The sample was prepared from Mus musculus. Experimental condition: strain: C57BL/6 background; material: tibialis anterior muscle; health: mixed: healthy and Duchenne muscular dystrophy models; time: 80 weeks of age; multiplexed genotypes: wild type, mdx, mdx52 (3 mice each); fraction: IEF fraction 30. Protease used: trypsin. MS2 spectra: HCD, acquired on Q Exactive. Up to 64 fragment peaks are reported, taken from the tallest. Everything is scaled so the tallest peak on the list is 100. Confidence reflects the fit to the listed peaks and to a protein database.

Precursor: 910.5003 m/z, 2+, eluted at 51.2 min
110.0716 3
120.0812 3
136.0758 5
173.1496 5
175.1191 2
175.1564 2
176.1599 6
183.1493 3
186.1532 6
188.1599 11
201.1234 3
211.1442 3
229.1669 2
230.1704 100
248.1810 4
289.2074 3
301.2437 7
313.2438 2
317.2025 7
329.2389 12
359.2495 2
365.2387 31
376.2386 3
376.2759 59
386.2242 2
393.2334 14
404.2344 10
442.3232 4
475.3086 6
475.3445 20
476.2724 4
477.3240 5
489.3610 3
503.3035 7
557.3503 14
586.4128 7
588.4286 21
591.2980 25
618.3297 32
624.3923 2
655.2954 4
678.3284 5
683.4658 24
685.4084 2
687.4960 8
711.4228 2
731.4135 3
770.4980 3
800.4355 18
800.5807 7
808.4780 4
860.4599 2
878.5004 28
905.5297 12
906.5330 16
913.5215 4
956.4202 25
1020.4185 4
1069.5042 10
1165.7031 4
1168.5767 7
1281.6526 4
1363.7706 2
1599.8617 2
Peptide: [+229.1629]-YM[+15.9949]DSYDIVLVK[+229.1629] (prob. 0.99)
Precursor mass error: +0.9 ppm
Share of listed intensity explained: 59%
Bonds covered: 7 of 10
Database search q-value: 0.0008
Taxon: Mus musculus
Neutral mass: 1818.986 Da
Order taken from the database: M2-D3, S4-D6
Fragment assignments:
- Imm-Y, 136.0758
- whole tag, 230.1704
- y1-NH3+, 359.2495
- a1+, 365.2387
- y1+, 376.2759
- b1+, 393.2334
- y2+, 475.3445
- b2-CH4SO+, 476.2724
- y3+, 588.4286
- b3-CH4SO+, 591.2980
- b3+, 655.2954
- b4-CH4SO+, 678.3284
- y4+, 687.4960
- y5+, 800.5807
- p-CH4SO++, 878.5004
- b6-CH4SO+, 956.4202
- b6+, 1020.4185
- b7-CH4SO+, 1069.5042
- y8+, 1165.7031
- b8-CH4SO+, 1168.5767
- b9-CH4SO+, 1281.6526
- y10-CH4SO+, 1363.7706
Looks chimeric with: [+229.1629]-VLDQDIPPSFTK[+229.1629], 2+, precursor 909.53. Ions: b2+ 442.3232, y2+ 477.3240, b3+ 557.3503, y3+ 624.3923, b4+ 685.4084, y4+ 711.4228, b5+ 800.4355, y5+ 808.4780, y6+ 905.5297, b6+ 913.5215